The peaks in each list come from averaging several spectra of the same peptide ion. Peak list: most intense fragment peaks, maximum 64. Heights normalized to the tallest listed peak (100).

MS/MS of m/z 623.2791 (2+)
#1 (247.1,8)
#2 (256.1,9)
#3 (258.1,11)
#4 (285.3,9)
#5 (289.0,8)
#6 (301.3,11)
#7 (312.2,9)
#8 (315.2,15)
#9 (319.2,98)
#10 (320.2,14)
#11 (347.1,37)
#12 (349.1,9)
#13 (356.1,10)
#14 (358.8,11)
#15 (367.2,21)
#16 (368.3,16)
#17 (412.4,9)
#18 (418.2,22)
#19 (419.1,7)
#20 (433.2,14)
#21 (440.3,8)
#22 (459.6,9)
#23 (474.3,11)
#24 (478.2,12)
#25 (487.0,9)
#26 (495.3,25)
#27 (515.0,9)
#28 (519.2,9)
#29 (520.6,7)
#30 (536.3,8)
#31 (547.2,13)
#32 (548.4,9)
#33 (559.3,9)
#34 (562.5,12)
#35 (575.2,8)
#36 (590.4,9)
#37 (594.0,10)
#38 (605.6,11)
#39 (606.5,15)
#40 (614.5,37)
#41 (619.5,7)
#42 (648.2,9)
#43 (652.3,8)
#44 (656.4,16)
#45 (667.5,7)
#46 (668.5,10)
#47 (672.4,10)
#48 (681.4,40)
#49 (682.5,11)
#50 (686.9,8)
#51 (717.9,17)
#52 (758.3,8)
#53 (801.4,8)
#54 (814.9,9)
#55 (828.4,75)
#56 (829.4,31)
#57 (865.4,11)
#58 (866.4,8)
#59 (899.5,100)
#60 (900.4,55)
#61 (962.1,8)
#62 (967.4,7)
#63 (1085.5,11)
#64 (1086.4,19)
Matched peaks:
367.2,y3
495.3,y4
681.4,y5
828.4,y6
899.5,y7
1085.5,y8
347.1,b2
418.2,b3
349.1,y3-18
478.2,y4-17
547.2,b4-18
319.2,a2
614.5,precursor-18^2
419.1,b3+i
682.5,y5+i
829.4,y6+i
900.4,y7+i
Assignment: C(cam)WAFWQGYK 0.99
Modifications: carbamidomethylation on C1
Calculated monoisotopic mass: 1244.5437 Da
Explained intensity: 56%

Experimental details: Sampled organism(s): Escherichia coli. Fragmentation technique: HCD. Fragments were measured at unit resolution, so match them within 0.5 m/z.